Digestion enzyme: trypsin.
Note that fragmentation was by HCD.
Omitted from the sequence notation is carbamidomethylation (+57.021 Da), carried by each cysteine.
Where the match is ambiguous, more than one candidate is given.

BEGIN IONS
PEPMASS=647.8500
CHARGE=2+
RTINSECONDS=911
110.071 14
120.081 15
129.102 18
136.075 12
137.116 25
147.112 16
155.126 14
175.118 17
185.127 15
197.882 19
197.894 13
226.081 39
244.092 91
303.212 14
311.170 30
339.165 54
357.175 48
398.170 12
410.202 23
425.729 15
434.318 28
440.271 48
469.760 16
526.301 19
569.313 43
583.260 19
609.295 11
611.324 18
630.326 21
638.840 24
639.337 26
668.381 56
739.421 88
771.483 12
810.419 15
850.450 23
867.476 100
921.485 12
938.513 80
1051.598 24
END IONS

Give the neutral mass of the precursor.
That works out to 1293.685 Da: (m/z − 1.00728) × 2.

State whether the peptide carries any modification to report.
No, none to report.

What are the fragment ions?
Imm-H 110.071, y1-H2O 129.102, y1 147.112, int(LA) 185.127, b2-H2O 226.081, b2 244.092, y2 303.212, b3-H2O 339.165, b3 357.175, b4-H2O 410.202, y7-NH3^2 425.729, y3 440.271, y8^2 469.760, y9^2 526.301, y4 569.313, b6-H2O 609.295, p-H2O^2 638.840, p-NH3^2 639.337, y5 668.381, y6 739.421, y7-NH3 850.450, y7 867.476, y8-NH3 921.485, y8 938.513, y9 1051.598

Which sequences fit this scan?
* ENLAQAVEHRK | 90%